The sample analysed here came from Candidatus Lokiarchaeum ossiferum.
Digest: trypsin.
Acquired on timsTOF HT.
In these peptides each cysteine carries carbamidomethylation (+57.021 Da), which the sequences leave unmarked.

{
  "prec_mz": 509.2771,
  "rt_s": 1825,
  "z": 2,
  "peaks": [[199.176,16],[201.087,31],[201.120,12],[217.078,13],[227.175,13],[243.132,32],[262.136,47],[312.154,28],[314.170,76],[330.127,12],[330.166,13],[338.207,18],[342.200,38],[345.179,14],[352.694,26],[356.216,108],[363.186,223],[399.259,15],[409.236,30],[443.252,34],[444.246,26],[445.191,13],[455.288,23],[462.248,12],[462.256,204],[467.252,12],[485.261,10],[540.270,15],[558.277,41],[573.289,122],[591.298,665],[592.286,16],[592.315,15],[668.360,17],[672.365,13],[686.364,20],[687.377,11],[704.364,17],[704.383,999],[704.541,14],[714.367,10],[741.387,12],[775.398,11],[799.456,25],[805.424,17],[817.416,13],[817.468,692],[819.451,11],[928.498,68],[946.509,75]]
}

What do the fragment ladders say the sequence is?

The 2+ precursor ion, m/z 509.2771, has neutral mass 1016.540 Da.

y ladder, read from the C-terminal end, beginning with water plus a proton (19.018):
y 363.186: +344.168 = an unassigned stretch
y 462.256: +99.070 = V
y 591.298: +129.042 = E
y 704.383: +113.085 = L/I
y 817.468: +113.085 = L/I
y 946.509: +129.041 = E
MH+ - last y ion: 71.04 = A

Starting from a proton (1.007), the b series reads from the N-terminus:
b2 201.087: +200.080 = tentatively A + E, order unknown
b3 314.170: +113.083 = L/I

Together the steps give AELLEV[344.168 Da], with each open stretch written as its mass. Mass does not tell L from I, so L stands for either.

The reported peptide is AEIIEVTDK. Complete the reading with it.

Gap 344.168 -> TDK (344.170)
Calculated mass 1016.539 Da; observed 1016.540 Da.

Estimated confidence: very strong, 99%
Annotation: 201.087 = b2 | 227.175 = internal II | 243.132 = internal EI | 312.154 = internal EVT-H2O | 314.170 = b3 | 330.166 = internal EVT | 338.207 = internal EII-H2O | 342.200 = internal IEV | 345.179 = y3-H2O | 352.694 = y6++ | 356.216 = internal EII | 363.186 = y3 | 409.236 = y7++ | 443.252 = internal IEVT | 444.246 = y4-H2O | 445.191 = internal EVTD | 455.288 = internal IIEV | 462.256 = y4 | 485.261 = internal EIIE | 573.289 = y5-H2O | 591.298 = y5 | 704.383 = y6 | 799.456 = y7-H2O | 817.468 = y7 | 928.498 = y8-H2O | 946.509 = y8